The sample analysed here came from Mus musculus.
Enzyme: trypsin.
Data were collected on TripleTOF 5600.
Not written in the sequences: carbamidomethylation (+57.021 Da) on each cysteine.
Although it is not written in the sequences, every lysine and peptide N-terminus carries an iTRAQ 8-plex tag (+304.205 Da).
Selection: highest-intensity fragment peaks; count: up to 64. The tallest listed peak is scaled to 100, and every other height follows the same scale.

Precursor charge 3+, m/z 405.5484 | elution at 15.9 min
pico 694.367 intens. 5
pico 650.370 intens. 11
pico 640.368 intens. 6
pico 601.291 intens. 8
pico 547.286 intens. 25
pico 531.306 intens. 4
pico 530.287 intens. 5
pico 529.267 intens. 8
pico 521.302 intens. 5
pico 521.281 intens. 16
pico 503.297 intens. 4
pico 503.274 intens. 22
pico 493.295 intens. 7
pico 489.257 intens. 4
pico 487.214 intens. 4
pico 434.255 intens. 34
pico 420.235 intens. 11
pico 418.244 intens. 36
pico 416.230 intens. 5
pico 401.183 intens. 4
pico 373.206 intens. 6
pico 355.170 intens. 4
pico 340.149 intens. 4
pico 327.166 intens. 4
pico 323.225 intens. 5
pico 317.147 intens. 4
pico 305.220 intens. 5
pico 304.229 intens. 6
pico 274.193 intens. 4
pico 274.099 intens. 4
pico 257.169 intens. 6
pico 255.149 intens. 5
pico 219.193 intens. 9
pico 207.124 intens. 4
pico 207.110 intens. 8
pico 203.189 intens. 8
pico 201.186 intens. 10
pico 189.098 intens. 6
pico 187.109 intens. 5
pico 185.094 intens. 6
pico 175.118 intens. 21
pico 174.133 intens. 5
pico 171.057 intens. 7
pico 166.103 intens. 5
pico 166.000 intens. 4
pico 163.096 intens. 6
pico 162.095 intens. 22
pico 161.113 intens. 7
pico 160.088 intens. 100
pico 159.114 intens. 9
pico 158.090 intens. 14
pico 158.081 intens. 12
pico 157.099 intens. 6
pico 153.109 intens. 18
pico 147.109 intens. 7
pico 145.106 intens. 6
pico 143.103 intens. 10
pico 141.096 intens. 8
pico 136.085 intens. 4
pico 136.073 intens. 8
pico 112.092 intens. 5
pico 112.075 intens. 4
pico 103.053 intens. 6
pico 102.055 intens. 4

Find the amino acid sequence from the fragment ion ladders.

Precursor record: m/z 405.5484 | charge 3+ | neutral mass 1213.623 Da.

Stepping through the y ions from the C-terminus, beginning from water plus a proton (19.018):
y1 175.118: +156.100 = R
y ion 418.244: +243.126 = tentatively R + S, order unknown
y ion 547.286: +129.042 = E
Whole peptide (MH+) minus the last y ion: 667.34 = an unread stretch

b-ion ladder, read starting at the N-terminus, from a single proton (1.007):
b1 434.255: +433.248 = E with the terminal +304.21
b2 521.281: +87.026 = S

Across the two ladders, b 521.281 to the complement of y 547.286: 147.07 = F

That gives ESFE<gap 243.126>R; these steps do not settle the rest.

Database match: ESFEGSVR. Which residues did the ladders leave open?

- GSV: calculated 243.122, observed 243.126
Whole peptide: calculated 1213.625 Da, measured 1213.623.

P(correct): 0.98
Fragment matches:
102.055	immonium E
158.090	y1-NH3
175.118	y1
418.244	y4
434.255	b1
493.295	a2
503.274	b2-H2O
521.281	b2
529.267	y5-H2O
547.286	y5
640.368	a3